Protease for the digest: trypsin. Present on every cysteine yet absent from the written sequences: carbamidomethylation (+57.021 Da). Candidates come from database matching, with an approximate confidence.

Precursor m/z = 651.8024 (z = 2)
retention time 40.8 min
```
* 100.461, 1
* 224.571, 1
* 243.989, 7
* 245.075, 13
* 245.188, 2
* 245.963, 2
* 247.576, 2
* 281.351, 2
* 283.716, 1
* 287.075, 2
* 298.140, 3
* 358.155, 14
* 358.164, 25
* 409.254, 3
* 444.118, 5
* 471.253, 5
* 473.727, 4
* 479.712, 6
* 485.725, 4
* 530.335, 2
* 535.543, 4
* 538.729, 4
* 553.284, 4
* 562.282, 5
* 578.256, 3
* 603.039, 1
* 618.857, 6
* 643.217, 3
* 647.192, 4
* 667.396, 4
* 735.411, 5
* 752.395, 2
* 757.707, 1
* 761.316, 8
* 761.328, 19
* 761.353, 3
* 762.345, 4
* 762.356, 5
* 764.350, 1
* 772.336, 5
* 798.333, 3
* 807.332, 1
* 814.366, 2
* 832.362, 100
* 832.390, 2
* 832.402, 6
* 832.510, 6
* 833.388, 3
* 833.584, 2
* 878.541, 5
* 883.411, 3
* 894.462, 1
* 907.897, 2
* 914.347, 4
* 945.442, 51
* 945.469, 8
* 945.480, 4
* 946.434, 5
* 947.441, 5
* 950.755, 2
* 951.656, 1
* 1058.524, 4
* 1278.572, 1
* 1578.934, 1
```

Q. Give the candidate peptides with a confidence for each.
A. DELIAY[+79.9663]ELTR
Reliability: almost certain, 99%

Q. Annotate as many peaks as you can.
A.
832.36 → y6
945.44 → y7
358.16 → b3
761.33 → y5
245.08 → b2
471.25 → b4
444.12 → int(AY[+79.9663]E)
914.35 → b7
1058.52 → y8

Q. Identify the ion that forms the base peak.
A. At m/z 832.362 the ion is y6, which denotes the last 6 residues (AYELTR), charge 1+.

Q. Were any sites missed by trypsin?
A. No, none.

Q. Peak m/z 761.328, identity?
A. Peak at m/z 761.328, assigned y5: the last 5 residues (YELTR), charge 1+.